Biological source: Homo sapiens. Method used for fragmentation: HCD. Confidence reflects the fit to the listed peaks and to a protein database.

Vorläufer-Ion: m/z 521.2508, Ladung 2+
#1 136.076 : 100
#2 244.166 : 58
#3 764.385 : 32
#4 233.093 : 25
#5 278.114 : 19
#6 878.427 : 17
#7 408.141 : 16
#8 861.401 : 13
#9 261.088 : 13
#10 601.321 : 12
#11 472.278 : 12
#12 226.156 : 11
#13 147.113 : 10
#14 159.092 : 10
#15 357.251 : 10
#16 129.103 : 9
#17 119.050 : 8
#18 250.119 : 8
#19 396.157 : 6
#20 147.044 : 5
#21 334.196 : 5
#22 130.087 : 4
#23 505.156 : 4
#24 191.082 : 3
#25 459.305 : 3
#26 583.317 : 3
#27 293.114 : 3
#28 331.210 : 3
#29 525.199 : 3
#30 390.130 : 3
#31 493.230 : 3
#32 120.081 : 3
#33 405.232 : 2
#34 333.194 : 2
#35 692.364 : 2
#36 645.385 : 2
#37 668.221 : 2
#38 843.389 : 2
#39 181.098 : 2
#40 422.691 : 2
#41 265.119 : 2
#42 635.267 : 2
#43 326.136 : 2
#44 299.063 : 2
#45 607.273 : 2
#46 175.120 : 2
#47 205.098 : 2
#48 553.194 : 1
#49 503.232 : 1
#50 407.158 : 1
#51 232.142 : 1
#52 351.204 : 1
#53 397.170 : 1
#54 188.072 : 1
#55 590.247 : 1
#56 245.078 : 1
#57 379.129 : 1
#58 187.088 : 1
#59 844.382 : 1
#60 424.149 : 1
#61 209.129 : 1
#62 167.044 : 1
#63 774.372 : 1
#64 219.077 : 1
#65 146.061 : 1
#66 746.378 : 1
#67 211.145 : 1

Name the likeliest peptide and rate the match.
1. YNYEDLPK - 0.99

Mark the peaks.
129.103: y1-H2O
130.087: y1-NH3
136.076: imm(Y)
147.113: y1
211.145: int(LP)
226.156: y2-H2O
244.166: y2
245.078: int(ED)
250.119: a2
261.088: b2-NH3
265.119: int(YE-CO)
278.114: b2
293.114: int(YE)
357.251: y3
390.130: int(YED-H2O)
407.158: int(NYE)
408.141: int(YED)
424.149: b3-NH3
472.278: y4
553.194: b4-NH3
601.321: y5
668.221: b5-NH3
746.378: y6-H2O
764.385: y6
861.401: y7-NH3
878.427: y7

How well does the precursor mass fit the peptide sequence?
From the calculated m/z, 521.2480, an error of +5.3 ppm follows.